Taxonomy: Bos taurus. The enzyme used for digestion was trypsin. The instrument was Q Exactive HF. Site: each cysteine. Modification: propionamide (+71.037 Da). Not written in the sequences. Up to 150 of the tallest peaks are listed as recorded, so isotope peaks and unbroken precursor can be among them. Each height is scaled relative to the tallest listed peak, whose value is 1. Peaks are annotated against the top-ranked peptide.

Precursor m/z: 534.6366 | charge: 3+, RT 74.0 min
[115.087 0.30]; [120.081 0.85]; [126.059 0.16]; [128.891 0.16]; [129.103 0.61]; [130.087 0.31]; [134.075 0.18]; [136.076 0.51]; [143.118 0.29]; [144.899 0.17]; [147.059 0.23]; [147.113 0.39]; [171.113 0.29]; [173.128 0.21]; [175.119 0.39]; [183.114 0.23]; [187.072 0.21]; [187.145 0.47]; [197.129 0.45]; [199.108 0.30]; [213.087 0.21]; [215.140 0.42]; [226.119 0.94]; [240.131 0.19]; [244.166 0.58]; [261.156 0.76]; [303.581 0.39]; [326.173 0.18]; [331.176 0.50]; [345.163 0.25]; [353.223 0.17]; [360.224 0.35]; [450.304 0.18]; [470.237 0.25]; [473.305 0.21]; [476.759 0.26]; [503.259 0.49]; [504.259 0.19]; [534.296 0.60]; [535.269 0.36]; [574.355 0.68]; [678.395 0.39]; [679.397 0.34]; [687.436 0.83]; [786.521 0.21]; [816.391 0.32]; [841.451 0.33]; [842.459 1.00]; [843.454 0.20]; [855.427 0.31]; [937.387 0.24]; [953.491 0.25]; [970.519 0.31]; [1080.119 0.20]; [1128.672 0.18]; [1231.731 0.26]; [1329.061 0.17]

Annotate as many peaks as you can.
- 147.113: y1
- 261.156: y2
- 360.224: y3
- 473.305: y4
- 574.355: y5
- 687.436: y6
- 171.113: b2
- 345.163: b3
- 816.391: b7
- 129.103: y1-H2O
- 130.087: y1-NH3
- 143.118: a2

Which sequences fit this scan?
VACITEQVLTLVNK 99%

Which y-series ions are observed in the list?
y1, y2, y3, y4, y5 and y6.